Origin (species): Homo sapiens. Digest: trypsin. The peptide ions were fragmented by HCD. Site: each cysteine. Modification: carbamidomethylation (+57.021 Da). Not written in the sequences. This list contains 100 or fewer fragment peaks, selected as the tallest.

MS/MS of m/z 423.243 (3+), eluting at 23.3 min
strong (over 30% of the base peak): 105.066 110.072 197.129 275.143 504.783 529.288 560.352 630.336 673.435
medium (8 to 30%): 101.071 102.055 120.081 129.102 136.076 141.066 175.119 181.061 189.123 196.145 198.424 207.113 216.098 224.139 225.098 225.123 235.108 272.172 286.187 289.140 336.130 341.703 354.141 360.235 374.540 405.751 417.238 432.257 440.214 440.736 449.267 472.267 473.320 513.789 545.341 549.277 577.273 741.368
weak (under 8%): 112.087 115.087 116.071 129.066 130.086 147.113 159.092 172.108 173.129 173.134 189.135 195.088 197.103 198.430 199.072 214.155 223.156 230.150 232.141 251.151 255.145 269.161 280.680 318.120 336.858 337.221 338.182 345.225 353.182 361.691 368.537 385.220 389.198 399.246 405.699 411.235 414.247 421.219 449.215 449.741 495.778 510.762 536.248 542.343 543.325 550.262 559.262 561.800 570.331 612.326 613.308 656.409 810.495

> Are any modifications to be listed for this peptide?
No, nothing to report.

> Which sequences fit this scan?
QLESHLSLGRK - confident, 99%

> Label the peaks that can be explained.
101.07 -> a1, 102.06 -> E immonium, 110.07 -> H immonium, 112.09 -> R-NH3 immonium, 129.10 -> y1-H2O, 130.09 -> y1-NH3, 147.11 -> y1, 172.11 -> y3-NH3^2, 214.16 -> a2, 224.14 -> b2-H2O, 225.12 -> b2-NH3, 280.68 -> y5^2, 286.19 -> y2-NH3, 289.14 -> b5-H2O^2, 336.13 -> internal ESH-H2O, 337.22 -> y6^2, 338.18 -> internal SHL, 353.18 -> b3-H2O, 354.14 -> internal ESH, 360.24 -> y3, 389.20 -> b7-H2O^2, 405.75 -> y7^2, 414.25 -> internal SLGR, 417.24 -> prec-H2O^3, 440.21 -> b4-H2O, 449.27 -> y8^2, 473.32 -> y4, 504.78 -> y9-H2O^2, 513.79 -> y9^2, 542.34 -> y5-H2O, 543.33 -> y5-NH3, 560.35 -> y5, 570.33 -> y10^2, 577.27 -> b5-H2O, 656.41 -> y6-NH3, 673.44 -> y6, 810.50 -> y7

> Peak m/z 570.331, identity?
The signal at m/z 570.331 is annotated y10^2: the last 10 residues (LESHLSLGRK), charge 2+.

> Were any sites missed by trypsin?
1 skipped, after R10.

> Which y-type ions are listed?
y1, y3, y4, y5, y6, y7, y8, y9 and y10.

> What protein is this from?
Peroxisomal membrane protein 11B (PEX11B, O96011), residues 47 to 57.